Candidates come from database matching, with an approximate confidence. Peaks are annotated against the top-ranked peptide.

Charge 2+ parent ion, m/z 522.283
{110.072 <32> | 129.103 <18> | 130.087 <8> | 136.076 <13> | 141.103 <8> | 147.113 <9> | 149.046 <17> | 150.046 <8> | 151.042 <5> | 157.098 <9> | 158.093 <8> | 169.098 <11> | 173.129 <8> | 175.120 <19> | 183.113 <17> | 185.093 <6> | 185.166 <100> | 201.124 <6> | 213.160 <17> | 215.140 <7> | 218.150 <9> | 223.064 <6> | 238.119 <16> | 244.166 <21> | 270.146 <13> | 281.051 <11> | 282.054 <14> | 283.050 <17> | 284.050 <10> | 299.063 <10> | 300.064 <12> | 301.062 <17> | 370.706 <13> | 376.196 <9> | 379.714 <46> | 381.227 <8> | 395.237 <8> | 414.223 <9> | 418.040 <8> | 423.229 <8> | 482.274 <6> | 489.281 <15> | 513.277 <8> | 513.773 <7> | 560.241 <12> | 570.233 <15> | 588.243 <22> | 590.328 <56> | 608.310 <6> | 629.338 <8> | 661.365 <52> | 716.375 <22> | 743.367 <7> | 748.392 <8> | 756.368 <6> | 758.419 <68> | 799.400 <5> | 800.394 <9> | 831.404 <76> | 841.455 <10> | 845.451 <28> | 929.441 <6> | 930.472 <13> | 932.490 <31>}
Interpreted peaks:
ion	m/z
H immonium	110.072
y1-18	129.103
y1-17	130.087
y1	147.113
a2	185.166
b2	213.160
y2	244.166
y3	381.227
y4	482.274
precursor-18^2	513.277
precursor-17^2	513.773
y5	629.338
y6	716.375
b7	800.394
y7	831.404
y8	930.472
Leading candidate: LVDSFTHPK
Assignment confidence: 99%
Competing matches: none found
PTMs: none
Calculated monoisotopic mass: 1042.5447 Da
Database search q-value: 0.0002
Protein match: Phenylalanine--tRNA ligase, mitochondrial (MSF1, P08425)
Position in protein: 417-425
Organism: Saccharomyces cerevisiae
Precursor neutral mass: 1042.551 Da

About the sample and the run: Derived from Saccharomyces cerevisiae. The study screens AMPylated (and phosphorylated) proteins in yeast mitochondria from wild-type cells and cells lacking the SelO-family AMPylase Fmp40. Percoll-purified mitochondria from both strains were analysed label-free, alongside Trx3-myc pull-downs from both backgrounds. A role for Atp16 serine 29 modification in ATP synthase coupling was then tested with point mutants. Protease used: trypsin. The fragmentation method was HCD.